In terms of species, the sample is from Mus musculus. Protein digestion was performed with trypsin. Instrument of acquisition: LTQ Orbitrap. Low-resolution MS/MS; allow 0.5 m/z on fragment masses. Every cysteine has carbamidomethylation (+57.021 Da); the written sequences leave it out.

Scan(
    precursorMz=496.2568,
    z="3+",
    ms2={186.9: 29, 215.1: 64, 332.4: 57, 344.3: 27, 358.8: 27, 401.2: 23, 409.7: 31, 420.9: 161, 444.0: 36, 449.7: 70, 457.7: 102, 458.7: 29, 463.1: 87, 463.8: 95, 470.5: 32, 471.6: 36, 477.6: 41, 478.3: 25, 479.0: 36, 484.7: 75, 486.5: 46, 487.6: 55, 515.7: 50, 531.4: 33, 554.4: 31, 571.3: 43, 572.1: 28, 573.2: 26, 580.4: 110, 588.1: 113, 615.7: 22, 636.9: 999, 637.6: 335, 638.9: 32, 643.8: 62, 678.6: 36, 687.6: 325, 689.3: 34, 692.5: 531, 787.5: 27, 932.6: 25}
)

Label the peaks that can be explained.
b2 215.1, y5^2 358.8, parent-H3PO4^3 463.8, y8^2 515.7, y9-H3PO4^2 531.4, y9^2 580.4, y10-H3PO4^2 588.1, y10^2 636.9, y11^2 687.6, y6-H3PO4 689.3, y6 787.5, y8-H3PO4 932.6

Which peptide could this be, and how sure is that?
LTLEDQAT(ph)FIKK, probability 0.99

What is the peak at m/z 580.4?
For m/z 580.4, the assignment is y9^2: the last 9 residues (EDQATFIKK), charge 2+.

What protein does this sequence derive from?
Dystroglycan 1 (Dag1, Q62165), residues 781 to 792.

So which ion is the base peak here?
m/z 636.9 is due to y10^2, that is, the last 10 residues (LEDQATFIKK), charge 2+.